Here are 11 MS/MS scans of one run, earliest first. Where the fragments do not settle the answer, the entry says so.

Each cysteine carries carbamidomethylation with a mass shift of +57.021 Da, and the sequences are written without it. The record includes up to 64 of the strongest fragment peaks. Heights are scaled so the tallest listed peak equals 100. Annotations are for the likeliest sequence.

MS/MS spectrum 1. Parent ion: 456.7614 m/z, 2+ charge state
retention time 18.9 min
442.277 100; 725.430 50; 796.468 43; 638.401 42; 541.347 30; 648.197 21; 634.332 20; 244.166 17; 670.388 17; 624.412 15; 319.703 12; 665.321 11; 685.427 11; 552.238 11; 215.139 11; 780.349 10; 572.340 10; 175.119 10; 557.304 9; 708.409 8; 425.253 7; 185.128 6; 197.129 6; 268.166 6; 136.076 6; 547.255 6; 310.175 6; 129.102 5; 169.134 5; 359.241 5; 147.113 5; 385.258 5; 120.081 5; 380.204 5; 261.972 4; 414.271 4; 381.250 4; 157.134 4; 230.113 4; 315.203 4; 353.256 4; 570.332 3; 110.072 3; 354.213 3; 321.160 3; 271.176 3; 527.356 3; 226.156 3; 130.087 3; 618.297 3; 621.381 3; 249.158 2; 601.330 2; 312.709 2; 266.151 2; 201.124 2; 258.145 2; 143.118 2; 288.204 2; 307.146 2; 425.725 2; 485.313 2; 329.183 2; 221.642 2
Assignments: 442.277 is y4 | 670.388 is y6 | 215.139 is a2 | 175.119 is y1 | 557.304 is y5 | 425.253 is y4-NH3 | 268.166 is internal PVA | 221.642 is y4(2+)
First choice: EILDPVAR (confidence 60%); else none of these (confidence 40%)

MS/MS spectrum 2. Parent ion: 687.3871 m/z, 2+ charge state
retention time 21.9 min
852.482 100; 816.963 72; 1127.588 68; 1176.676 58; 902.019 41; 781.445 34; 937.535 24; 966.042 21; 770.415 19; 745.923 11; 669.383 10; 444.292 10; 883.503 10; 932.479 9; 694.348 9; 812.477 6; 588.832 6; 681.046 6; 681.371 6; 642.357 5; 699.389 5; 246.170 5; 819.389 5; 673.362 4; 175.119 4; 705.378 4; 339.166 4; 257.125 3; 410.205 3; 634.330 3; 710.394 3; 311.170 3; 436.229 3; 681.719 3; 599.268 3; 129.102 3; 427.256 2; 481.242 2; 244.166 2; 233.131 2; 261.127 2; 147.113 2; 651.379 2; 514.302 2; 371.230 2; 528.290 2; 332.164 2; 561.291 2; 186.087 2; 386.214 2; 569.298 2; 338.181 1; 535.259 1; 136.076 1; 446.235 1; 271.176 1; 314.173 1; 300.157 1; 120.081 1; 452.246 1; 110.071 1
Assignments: 812.477 is b8 | 681.371 is b7-H2O | 642.357 is b6 | 699.389 is b7 | 175.119 is y1 | 371.230 is b4
First choice: GLSIRDGLQKMR (confidence 55%); else none of these (confidence 45%)
Likely also present: QGAVAAAASRPPVIPAGVAEAR (3+, m/z 687.05): 186.087 is b2 | 257.125 is b3 | 446.235 is y4 | 673.362 is y7 | 770.415 is y8 | 883.503 is y9 | 1176.676 is y12

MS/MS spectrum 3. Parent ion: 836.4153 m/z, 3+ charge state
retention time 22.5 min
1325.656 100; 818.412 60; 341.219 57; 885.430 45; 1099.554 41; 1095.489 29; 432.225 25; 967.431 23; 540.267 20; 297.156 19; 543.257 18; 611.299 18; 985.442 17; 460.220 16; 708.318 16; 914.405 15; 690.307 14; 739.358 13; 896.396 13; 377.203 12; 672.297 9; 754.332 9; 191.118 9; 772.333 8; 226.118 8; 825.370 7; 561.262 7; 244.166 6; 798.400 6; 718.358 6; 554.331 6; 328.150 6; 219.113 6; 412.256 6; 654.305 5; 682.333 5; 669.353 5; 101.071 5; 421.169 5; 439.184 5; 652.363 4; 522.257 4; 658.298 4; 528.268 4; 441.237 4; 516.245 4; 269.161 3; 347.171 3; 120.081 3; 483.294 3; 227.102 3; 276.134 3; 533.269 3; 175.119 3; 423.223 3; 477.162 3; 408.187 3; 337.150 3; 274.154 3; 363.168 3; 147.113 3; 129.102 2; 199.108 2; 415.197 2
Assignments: -
First choice: no reliable match

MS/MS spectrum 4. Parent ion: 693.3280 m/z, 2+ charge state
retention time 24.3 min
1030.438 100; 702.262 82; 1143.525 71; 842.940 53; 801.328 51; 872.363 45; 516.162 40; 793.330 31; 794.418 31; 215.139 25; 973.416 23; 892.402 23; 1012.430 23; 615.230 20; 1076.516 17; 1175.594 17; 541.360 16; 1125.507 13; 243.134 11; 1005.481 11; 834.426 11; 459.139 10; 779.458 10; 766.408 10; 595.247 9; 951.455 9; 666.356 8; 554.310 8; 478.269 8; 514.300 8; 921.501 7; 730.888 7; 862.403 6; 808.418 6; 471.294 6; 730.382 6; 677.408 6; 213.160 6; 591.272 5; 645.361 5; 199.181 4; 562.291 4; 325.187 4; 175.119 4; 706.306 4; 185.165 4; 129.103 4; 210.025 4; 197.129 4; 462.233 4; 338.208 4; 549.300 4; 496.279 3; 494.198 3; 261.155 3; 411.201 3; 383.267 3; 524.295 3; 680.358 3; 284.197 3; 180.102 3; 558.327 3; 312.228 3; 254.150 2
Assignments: 1012.430 is b8 | 1125.507 is b9 | 666.356 is y5 | 591.272 is b5 | 129.103 is y1-H2O | 261.155 is b2
First choice: FLNDTEEYLNK (confidence 35%); else none of these (confidence 65%)

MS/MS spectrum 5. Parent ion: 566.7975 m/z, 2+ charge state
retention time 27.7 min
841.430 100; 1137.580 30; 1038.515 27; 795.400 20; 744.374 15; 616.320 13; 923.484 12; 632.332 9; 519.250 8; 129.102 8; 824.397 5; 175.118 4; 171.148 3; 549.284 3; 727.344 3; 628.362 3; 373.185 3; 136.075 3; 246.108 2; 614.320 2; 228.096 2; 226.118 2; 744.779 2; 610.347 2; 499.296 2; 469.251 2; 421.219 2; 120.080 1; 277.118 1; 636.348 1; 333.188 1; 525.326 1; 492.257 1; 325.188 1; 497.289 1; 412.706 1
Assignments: 841.430 is y6 | 744.374 is y5 | 616.320 is y4 | 824.397 is y6-NH3 | 175.118 is y1 | 727.344 is y5-NH3 | 373.185 is internal PQF | 136.075 is imm. Y | 226.118 is internal PQ | 469.251 is y3 | 421.219 is y6(2+) | 120.080 is imm. F | 412.706 is y6-NH3(2+)
First choice: YKPQFFFR (confidence 90%)
Mods: none; Explained intensity: 51%; Bonds covered: 5 of 7

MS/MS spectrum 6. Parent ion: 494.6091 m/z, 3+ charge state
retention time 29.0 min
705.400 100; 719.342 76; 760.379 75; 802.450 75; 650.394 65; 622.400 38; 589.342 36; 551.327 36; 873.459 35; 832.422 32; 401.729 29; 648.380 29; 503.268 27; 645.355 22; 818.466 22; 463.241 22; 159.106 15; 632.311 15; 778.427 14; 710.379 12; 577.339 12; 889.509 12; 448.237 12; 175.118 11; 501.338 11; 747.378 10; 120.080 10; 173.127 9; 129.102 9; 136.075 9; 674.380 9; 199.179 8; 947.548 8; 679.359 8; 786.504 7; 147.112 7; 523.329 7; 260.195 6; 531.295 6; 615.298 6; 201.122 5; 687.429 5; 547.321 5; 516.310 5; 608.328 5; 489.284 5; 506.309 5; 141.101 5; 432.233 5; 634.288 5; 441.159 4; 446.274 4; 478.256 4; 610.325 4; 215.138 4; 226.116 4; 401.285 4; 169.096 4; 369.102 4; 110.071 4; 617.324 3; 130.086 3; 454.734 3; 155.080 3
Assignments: 719.342 is y6 | 650.394 is b6 | 622.400 is a6 | 551.327 is b5 | 832.422 is y7 | 503.268 is y4 | 645.355 is b12-H2O(2+) | 632.311 is y5 | 175.118 is y1 | 523.329 is a5 | 432.233 is y3
First choice: SRPPLVISEAAWR (confidence 98%)
Mods: none; Explained intensity: 32%; Bonds covered: 7 of 12

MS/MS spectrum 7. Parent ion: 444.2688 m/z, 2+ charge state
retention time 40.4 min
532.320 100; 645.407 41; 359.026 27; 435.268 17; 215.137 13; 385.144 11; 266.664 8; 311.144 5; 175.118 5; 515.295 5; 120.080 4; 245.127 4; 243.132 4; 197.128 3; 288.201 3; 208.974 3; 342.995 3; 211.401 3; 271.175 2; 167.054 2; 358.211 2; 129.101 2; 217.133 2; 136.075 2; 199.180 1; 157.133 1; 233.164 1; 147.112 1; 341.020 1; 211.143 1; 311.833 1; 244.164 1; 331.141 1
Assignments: 532.320 is y4 | 645.407 is y5 | 435.268 is precursor-H2O(2+) | 215.137 is a2 | 266.664 is y4(2+) | 175.118 is y1 | 515.295 is y4-NH3 | 243.132 is b2 | 288.201 is y2 | 271.175 is y2-NH3 | 358.211 is internal ILM
First choice: EIILMLR (confidence 55%); else none of these (confidence 45%)

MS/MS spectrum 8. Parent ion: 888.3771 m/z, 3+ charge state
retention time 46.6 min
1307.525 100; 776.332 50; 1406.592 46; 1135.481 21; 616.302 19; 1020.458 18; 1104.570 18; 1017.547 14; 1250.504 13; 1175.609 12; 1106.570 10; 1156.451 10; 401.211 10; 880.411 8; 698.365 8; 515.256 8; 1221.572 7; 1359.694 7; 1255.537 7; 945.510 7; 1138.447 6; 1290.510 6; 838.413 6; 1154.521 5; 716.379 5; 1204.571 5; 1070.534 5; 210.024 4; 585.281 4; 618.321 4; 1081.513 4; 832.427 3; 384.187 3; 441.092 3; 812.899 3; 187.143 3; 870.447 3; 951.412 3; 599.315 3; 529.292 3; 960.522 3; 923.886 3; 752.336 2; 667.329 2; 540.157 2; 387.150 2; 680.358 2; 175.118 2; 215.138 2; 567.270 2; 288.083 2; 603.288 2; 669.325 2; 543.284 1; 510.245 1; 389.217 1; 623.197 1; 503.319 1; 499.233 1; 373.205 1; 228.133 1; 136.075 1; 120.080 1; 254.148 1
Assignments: -
First choice: not identified

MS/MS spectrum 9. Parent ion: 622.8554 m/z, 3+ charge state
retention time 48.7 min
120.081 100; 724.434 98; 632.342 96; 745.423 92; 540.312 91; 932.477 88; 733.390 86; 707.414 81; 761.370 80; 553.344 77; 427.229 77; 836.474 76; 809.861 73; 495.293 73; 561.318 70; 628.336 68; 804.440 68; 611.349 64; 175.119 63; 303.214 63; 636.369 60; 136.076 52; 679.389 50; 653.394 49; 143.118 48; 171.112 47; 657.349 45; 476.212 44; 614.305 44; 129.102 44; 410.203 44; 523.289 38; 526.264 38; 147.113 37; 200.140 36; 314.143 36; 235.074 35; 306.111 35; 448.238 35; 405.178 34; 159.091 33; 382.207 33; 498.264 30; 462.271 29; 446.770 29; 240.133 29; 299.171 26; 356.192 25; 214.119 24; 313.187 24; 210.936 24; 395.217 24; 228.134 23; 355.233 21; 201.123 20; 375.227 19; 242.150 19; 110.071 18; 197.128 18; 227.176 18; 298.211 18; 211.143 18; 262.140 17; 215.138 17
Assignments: -
First choice: no reliable match

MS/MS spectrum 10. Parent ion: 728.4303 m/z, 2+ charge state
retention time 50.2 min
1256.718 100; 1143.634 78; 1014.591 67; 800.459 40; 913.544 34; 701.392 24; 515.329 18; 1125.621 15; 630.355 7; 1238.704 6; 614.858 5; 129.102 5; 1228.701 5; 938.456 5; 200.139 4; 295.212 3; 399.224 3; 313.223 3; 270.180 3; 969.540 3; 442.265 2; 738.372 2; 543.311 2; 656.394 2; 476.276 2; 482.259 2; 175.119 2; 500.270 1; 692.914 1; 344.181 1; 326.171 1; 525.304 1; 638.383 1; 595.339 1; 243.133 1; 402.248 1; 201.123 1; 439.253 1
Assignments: -
First choice: no confident match

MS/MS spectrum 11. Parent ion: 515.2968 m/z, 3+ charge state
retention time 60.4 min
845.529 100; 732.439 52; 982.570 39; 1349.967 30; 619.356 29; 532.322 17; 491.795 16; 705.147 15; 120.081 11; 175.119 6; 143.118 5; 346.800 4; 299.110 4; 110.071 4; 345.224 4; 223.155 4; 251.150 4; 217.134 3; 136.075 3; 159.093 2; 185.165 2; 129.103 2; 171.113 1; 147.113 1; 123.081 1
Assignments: -
First choice: unidentified

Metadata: This sample is of Polytomella sp. SAG 198.80 origin. Recorded for this sample: strain: SAG 198.80; material: cells; medium: HAP medium with acetate (1 gC/L); time: exponential growth phase. enzyme=trypsin. The data come from Q Exactive HF.